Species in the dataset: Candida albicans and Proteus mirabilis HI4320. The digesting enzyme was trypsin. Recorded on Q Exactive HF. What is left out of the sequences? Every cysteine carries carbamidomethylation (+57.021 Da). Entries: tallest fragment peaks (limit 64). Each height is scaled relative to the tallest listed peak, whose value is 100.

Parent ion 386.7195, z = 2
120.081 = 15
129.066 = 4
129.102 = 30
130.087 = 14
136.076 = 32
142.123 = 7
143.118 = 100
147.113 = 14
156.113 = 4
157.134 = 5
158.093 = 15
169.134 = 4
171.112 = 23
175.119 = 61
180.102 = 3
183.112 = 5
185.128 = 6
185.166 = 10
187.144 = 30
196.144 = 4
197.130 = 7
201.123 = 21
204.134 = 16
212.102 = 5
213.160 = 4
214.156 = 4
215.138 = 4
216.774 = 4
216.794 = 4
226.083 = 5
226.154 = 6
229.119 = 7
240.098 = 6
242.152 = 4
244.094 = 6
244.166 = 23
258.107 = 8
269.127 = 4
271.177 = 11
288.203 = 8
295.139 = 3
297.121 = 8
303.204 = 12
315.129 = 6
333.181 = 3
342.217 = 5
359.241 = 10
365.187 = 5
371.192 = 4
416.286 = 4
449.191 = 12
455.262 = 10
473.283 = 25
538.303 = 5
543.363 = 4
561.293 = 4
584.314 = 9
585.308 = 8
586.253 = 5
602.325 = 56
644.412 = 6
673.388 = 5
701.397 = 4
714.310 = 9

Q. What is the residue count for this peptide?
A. Residue count: 7.

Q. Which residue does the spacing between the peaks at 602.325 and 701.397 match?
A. The gap is 99.072, which matches valine (V), residue mass 99.068.

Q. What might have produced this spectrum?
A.
1. AVENALR, 0.99

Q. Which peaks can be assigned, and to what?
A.
ion	m/z
y1+	175.119
y2+	288.203
y3+	359.241
y4+	473.283
y5+	602.325
y6+	701.397
b2+	171.112
y1-NH3+	158.093
y2-NH3+	271.177
y3-NH3+	342.217
y5-H2O+	584.314
a2+	143.118
internal-AL-CO	157.134
internal-AL	185.128
internal-VE-CO	201.123
internal-EN-H2O	226.083
internal-VE	229.119
internal-EN	244.094
internal-ENA-H2O	297.121
internal-ENA	315.129

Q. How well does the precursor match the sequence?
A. We calculate m/z 386.7192, so the error is +0.7 ppm.